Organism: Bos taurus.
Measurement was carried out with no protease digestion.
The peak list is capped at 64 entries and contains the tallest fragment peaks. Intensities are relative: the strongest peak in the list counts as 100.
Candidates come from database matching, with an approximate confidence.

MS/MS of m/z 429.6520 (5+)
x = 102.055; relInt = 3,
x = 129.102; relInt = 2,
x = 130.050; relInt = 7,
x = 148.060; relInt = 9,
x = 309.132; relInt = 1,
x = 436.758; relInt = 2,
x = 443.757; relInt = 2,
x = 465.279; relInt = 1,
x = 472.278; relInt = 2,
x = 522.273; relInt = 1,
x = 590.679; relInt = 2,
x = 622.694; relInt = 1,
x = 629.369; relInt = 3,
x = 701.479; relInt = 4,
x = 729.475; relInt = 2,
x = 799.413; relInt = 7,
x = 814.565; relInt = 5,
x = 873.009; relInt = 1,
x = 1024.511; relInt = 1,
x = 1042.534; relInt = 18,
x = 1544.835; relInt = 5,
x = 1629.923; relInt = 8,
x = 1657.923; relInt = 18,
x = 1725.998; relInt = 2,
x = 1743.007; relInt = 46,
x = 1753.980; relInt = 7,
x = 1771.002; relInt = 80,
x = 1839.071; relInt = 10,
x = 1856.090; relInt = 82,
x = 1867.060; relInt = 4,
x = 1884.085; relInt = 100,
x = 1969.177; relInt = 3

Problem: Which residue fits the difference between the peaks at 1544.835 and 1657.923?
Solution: A residue mass of 113.084, that of leucine or isoleucine (L/I), matches the observed gap of 113.088.

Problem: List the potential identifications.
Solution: ERNRKDKDAKFRLILIE, 98%

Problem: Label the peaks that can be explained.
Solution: [(102.06, "a1"), (130.05, "y1-H2O"), (148.06, "y1"), (799.41, "b6"), (1042.53, "b8"), (1544.84, "b12"), (1629.92, "a13"), (1657.92, "b13"), (1743.01, "a14"), (1753.98, "b14-NH3"), (1771.00, "b14"), (1856.09, "a15"), (1867.06, "b15-NH3"), (1884.09, "b15")]

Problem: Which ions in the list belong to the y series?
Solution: y1.

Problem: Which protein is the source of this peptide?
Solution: Small ribosomal subunit protein uS15 (RPS13, Q56JX8), residues 103 to 119; it is shared, with other genes numbering 1.

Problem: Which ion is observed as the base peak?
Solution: Peak m/z 1884.085 -> b15: the first 15 residues (ERNRKDKDAKFRLIL), charge 1+.